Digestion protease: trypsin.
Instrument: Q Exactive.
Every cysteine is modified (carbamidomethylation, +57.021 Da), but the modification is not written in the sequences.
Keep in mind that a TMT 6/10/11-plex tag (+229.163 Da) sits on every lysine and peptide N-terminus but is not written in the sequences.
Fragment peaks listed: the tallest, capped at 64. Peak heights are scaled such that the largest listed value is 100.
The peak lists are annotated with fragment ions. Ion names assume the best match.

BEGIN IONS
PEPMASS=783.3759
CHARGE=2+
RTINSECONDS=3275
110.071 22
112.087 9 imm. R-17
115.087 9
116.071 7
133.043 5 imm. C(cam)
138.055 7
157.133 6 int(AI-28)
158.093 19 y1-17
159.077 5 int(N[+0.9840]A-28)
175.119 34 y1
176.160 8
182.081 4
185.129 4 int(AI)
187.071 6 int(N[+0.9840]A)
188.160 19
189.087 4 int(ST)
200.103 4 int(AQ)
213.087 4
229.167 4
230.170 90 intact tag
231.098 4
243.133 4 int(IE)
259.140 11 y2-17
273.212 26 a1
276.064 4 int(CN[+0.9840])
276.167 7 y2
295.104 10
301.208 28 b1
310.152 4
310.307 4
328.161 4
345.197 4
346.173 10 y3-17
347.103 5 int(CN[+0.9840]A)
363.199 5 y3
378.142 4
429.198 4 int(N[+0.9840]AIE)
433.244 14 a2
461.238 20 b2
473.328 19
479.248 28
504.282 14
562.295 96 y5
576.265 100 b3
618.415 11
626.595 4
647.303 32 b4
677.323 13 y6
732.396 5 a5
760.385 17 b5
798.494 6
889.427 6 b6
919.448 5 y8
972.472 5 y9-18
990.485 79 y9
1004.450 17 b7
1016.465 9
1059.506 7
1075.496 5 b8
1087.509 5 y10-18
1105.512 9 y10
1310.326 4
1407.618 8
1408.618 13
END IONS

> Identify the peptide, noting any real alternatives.
* ACN[+0.9840]AIEDAQSTR (confidence 0.99)